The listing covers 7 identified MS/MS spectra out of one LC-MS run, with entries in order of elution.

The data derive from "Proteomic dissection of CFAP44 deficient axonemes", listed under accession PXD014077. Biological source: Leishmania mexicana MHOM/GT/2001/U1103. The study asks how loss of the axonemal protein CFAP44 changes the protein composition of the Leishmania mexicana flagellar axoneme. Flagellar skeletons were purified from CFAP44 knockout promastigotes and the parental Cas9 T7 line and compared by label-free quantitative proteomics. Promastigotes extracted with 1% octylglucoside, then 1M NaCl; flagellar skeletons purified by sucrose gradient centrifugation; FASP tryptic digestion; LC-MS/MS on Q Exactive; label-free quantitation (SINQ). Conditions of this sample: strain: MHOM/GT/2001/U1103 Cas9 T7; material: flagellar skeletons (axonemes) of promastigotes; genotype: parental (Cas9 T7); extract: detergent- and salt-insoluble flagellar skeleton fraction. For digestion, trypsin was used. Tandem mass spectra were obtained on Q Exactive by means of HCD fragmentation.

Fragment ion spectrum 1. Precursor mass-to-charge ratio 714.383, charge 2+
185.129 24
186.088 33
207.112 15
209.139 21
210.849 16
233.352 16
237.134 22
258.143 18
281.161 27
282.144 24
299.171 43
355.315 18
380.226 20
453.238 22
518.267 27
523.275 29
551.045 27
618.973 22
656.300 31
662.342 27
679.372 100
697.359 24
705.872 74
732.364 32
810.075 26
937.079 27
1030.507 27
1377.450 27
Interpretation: QGLVHVDNHPRR
Conf.: probable
Calculated mass: 1426.7542 Da
Intensity explained: 55%
Residues whose order the peaks leave open: Q1-G2, V4-D7, N8-R12
Peak assignments:
y5: 679.37
b2: 186.09
b3: 299.17
y5-NH3: 662.34
b3-H2O: 281.16
b3-NH3: 282.14
b4-H2O: 380.23
b5-NH3: 518.27
b7-NH3: 732.36
precursor-NH3²⁺: 705.87
internal VH-CO: 209.14
internal VH: 237.13

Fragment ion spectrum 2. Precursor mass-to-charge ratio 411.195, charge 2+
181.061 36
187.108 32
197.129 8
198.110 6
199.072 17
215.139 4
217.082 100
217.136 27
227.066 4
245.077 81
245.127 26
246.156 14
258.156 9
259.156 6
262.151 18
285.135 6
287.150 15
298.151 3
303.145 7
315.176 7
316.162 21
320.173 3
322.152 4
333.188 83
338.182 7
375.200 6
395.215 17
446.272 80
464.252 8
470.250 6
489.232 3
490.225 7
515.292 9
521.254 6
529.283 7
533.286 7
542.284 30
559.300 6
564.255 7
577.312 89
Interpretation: DEMIASR
Conf.: confident
Calculated mass: 820.3749 Da
Intensity explained: 62%
Species: Leishmania mexicana
Residues whose order the peaks leave open: D1-E2, S6-R7
Peak assignments:
y2: 262.15
y3: 333.19
y4: 446.27
y5: 577.31
b2: 245.08
y2-NH3: 245.13
y3-H2O: 315.18
y3-NH3: 316.16
y5-H2O: 559.30
b2-H2O: 227.07
a2: 217.08

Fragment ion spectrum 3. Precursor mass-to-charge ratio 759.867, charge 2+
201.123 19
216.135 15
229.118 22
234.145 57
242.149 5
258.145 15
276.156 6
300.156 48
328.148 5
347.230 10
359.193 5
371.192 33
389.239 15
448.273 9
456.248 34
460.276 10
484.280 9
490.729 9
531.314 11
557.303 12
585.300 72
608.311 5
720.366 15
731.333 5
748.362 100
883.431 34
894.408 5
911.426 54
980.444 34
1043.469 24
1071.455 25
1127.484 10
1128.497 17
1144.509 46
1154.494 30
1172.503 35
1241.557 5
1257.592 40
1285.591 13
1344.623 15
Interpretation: RAEVEYYC(+57.02)TLSK
Conf.: confident
Calculated mass: 1517.7184 Da
Intensity explained: 74%
Species: Leishmania mexicana
Residues whose order the peaks leave open: R1-E5, S11-K12
Peak assignments:
y2: 234.15
y3: 347.23
y4: 448.27
y5: 608.31
b5: 585.30
b6: 748.36
b7: 911.43
b8: 1071.46
b9: 1172.50
b10: 1285.59
y2-H2O: 216.14
y11-H2O: 1344.62
b6-NH3: 731.33
b7-NH3: 894.41
b9-H2O: 1154.49
a5: 557.30
a6: 720.37
a7: 883.43
a9: 1144.51
a10: 1257.59
internal LS: 201.12
internal EV: 229.12
internal AEV: 300.16

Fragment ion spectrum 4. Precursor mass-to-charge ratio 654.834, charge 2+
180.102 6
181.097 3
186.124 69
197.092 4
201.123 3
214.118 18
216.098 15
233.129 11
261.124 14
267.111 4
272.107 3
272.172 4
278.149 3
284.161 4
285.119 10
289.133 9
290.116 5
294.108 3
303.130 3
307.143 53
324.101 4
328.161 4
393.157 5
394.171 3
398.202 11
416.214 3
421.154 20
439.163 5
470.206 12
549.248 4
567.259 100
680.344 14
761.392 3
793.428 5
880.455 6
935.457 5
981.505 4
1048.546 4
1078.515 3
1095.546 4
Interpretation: NVNTSLLPYC(+57.02)K
Conf.: confident
Calculated mass: 1307.6544 Da
Intensity explained: 86%
Species: Leishmania mexicana
Residues whose order the peaks leave open: N1-V2, C10-K11
Peak assignments:
y2: 307.14
y3: 470.21
y4: 567.26
y5: 680.34
y6: 793.43
y7: 880.46
y8: 981.51
y9: 1095.55
b2: 214.12
b3: 328.16
y2-H2O: 289.13
y2-NH3: 290.12
y4-H2O: 549.25
y9-NH3: 1078.52
b2-NH3: 197.09
a2: 186.12
internal SL: 201.12
internal NT: 216.10
internal PY-CO: 233.13
internal PY: 261.12
internal NTS-H2O: 285.12
internal NTS: 303.13
internal YC(+57.02): 324.10
internal NTSL: 416.21
internal PYC(+57.02): 421.15

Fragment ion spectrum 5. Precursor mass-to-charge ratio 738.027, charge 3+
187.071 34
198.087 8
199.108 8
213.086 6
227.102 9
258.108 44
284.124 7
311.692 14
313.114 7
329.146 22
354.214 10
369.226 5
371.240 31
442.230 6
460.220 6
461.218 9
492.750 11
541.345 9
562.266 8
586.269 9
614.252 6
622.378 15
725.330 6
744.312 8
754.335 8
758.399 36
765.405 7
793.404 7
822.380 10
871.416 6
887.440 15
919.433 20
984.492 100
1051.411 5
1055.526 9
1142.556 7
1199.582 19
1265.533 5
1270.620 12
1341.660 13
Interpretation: DAAALDGSAVAAGSAPEGC(+57.02)GIPVR
Conf.: confident
Calculated mass: 2211.0590 Da
Intensity explained: 72%
Species: Leishmania mexicana
Residues whose order the peaks leave open: D1-A2, D6-V10, G18-C19, G20-I21, P22-R24
Peak assignments:
y3: 371.24
y5: 541.35
y7: 758.40
y8: 887.44
y9: 984.49
y9²⁺: 492.75
y10: 1055.53
y11: 1142.56
y12: 1199.58
y13: 1270.62
y14: 1341.66
b2: 187.07
b3: 258.11
b4: 329.15
b5: 442.23
b10: 871.42
y3-NH3: 354.21
b9-H2O: 754.34
internal PE-CO: 199.11
internal PE: 227.10
internal PEG: 284.12

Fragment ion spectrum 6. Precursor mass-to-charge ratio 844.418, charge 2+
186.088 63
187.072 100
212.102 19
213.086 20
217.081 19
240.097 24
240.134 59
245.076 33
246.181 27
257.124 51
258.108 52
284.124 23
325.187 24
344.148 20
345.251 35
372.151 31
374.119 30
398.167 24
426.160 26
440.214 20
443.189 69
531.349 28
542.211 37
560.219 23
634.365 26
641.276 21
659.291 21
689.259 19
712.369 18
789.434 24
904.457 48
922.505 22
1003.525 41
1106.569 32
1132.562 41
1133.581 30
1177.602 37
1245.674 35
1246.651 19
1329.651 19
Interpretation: DAANALEVDEESVVVK
Conf.: probable
Calculated mass: 1686.8312 Da
Intensity explained: 59%
Species: Leishmania mexicana
Residues whose order the peaks leave open: D1-A2, S12-V13, V15-K16
Peak assignments:
y2: 246.18
y3: 345.25
y5: 531.35
y7: 789.43
y8: 904.46
y9: 1003.53
y10: 1132.56
y11: 1245.67
b2: 187.07
b3: 258.11
b4: 372.15
b5: 443.19
b3-H2O: 240.10
b5-NH3: 426.16
internal AN: 186.09
internal ES: 217.08
internal DE: 245.08
internal AAN: 257.12
internal DEE: 374.12

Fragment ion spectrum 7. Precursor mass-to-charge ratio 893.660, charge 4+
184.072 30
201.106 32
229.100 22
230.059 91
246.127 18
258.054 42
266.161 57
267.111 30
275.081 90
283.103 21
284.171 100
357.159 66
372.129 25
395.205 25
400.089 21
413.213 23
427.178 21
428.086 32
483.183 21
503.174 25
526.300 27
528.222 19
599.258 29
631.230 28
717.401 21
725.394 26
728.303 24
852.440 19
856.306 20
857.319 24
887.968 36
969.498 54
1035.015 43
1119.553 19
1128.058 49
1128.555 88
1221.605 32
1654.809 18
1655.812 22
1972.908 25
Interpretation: C(+57.02)NPMQGNAEESVWMYAQEVHRETVAQLEHK
Conf.: probable
Calculated mass: 3570.6079 Da
Intensity explained: 70%
Species: Leishmania mexicana
Residues whose order the peaks leave open: C1-N2, G6-V12, Q17-V24, A25-Q26, H29-K30
Peak assignments:
y2: 284.17
y3: 413.21
y4: 526.30
y6: 725.39
y14²⁺: 852.44
y15²⁺: 887.97
y16²⁺: 969.50
y17²⁺: 1035.02
y18²⁺: 1128.06
b2: 275.08
b3: 372.13
b4: 503.17
b5: 631.23
y2-H2O: 266.16
y3-H2O: 395.21
y18-NH3²⁺: 1119.55
b2-NH3: 258.05
b8-NH3: 856.31
internal PM-CO: 201.11
internal PM: 229.10
internal EH: 267.11
internal PMQ: 357.16
internal PMQGN: 528.22
internal PMQGNA: 599.26
y18²⁺ iso1: 1128.56